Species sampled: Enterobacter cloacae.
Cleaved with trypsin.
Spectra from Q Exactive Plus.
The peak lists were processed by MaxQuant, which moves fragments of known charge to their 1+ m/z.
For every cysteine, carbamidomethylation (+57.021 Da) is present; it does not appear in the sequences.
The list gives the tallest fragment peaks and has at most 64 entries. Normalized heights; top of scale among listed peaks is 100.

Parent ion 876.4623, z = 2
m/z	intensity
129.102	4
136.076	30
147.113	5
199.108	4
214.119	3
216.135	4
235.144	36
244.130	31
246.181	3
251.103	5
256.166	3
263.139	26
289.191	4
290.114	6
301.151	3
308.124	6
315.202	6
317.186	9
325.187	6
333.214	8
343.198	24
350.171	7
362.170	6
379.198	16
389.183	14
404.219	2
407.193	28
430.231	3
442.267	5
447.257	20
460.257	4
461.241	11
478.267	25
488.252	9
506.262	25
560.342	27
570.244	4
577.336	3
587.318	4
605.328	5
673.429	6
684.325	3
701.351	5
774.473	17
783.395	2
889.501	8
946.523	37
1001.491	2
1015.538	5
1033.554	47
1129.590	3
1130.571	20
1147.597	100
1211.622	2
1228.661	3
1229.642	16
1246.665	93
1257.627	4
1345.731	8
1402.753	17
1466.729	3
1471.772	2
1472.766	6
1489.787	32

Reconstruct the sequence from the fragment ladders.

The precursor m/z of 876.4623 at charge 2+ translates to a neutral mass of 1750.910 Da.

y series, read from the C-terminus, beginning at water plus a proton (19.018):
y1 147.113: +128.095 = K
y2 246.181: +99.068 = V
y3 333.214: +87.033 = S
y4 447.257: +114.043 = N
y5 560.342: +113.085 = L/I
y6 673.429: +113.087 = L/I
y7 774.473: +101.044 = T
y8 889.501: +115.028 = D
y9 946.523: +57.022 = G
y10 1033.554: +87.031 = S
y11 1147.597: +114.043 = N
y12 1246.665: +99.068 = V
y13 1345.731: +99.066 = V
y14 1402.753: +57.022 = G
y15 1489.787: +87.034 = S
Intact peptide (MH+) less the final y ion: 262.13 = perhaps V + Y (order unknown)

The b series goes from the N-terminus, and its starting value is a proton (1.007):
b2 263.139: +262.132 = perhaps V + Y (order unknown)
b3 350.171: +87.032 = S
b4 407.193: +57.022 = G
b5 506.262: +99.069 = V
b6 605.328: +99.066 = V

Putting the steps together: {262.132}SGVVNSGDTLLNSVK. This is not a full sequence. L = Leu or Ile.

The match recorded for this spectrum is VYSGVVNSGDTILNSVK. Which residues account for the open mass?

The gap of 262.132 is VY, calculated 262.132.
Its calculated mass is 1750.910 Da, and the precursor gives 1750.910.

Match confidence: 0.99
Peak labels:
  129.102 y1-H2O
  136.076 imm(Y)
  147.113 y1
  214.119 int(VN)
  235.144 a2
  244.130 int(SGV)
  246.181 y2
  251.103 int(YS)
  256.166 int(GVV)
  263.139 b2
  290.114 int(YSG-H2O)
  301.151 int(VNS)
  308.124 int(YSG)
  315.202 y3-H2O
  333.214 y3
  343.198 int(SGVV)
  350.171 b3
  379.198 a4
  389.183 b4-H2O
  407.193 b4
  430.231 y4-NH3
  442.267 int(TILN)
  447.257 y4
  478.267 a5
  488.252 b5-H2O
  506.262 b5
  560.342 y5
  577.336 a6
  587.318 b6-H2O
  605.328 b6
  673.429 y6
  774.473 y7
  889.501 y8
  946.523 y9
  1015.538 y10-H2O
  1033.554 y10
  1129.590 y11-H2O
  1130.571 y11-NH3
  1147.597 y11
  1228.661 y12-H2O
  1229.642 y12-NH3
  1246.665 y12
  1345.731 y13
  1402.753 y14
  1471.772 y15-H2O
  1472.766 y15-NH3
  1489.787 y15